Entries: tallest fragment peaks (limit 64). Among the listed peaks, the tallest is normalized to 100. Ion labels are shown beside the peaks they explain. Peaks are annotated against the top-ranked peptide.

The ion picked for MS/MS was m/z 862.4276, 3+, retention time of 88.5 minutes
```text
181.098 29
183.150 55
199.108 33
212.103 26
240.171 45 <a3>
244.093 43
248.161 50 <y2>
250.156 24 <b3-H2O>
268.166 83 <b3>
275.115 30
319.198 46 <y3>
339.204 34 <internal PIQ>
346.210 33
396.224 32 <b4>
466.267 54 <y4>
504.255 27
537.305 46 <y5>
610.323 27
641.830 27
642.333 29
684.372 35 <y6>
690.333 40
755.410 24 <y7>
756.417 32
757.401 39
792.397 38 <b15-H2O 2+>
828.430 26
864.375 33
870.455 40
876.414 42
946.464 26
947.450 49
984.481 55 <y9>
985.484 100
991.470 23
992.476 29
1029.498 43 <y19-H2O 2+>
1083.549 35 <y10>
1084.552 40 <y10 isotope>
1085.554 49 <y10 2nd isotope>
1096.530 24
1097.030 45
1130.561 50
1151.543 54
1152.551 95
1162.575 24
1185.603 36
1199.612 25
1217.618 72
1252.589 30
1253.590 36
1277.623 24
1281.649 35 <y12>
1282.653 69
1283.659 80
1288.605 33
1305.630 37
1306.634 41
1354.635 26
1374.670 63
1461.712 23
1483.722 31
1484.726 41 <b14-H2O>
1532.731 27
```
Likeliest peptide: GPIQNLDDHLSNPTVNN(deam)AFAFATK
How sure: toss-up, 55%
Alternatives: GPIQNLDDHLSNPTVN(deam)NAFAFATK, long shot, 35%
These differ only in where the modification sits.

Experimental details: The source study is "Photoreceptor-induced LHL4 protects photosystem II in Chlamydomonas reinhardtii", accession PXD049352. Biological source: Chlamydomonas reinhardtii. Mildly lysed cells crosslinked with DMTMM, thylakoids purified and separated by BN-PAGE; LHL4 bands excised, re-crosslinked, in-gel digested; 180 min LC gradient, Orbitrap Exploris 480, stepped HCD, charge 3-8. Enzymatic digestion was performed using trypsin. The instrument in this experiment was Orbitrap Exploris 480.